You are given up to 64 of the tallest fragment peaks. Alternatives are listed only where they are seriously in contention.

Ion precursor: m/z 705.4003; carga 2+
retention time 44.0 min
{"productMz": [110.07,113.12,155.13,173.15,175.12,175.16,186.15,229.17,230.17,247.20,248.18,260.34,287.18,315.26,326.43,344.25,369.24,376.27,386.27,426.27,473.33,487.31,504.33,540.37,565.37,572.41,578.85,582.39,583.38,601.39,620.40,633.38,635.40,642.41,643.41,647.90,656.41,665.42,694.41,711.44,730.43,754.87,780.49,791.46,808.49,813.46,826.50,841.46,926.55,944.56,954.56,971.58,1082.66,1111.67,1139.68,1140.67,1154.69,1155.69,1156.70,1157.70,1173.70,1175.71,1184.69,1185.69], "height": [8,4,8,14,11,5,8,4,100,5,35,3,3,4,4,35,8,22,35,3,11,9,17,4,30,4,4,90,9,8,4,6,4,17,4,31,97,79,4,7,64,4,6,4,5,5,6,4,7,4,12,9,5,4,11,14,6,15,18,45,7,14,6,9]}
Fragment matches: y1 +K(+229.16) = 376.27; y2 +Q = 504.33; y3 +E = 633.38; y4 +P = 730.43; b1 +(+229.16)-R = 386.27; y2-17 = 487.31; y5-98 = 813.46; y6-98 = 926.55; b3-98 = 582.39; b5-98 = 808.49; parent-98^2+ = 656.41; intact tag = 230.17
Likeliest peptide: (+229.16)-RLT(+79.97)PEQK(+229.16) (secure, 99%)
Mods: a TMT 6/10/11-plex tag on the N-terminus, phosphorylation on T3 and a TMT 6/10/11-plex tag on K7 | Calculated mass: 1408.7845 Da | Explained intensity: 44% | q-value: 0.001 | Protein match: Protein Shroom3 (SHROOM3, Q8TF72) | Organism: Homo sapiens

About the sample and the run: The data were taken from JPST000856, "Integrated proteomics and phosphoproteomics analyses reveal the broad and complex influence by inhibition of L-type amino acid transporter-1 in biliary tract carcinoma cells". The sample originates from Homo sapiens. Recorded for this sample: strain: HuCCT1; material: biliary tract cancer cells; extract: IMAC phosphopeptide enrichment. Proteins were subjected to digestion with trypsin. Analysis was carried out on Q Exactive.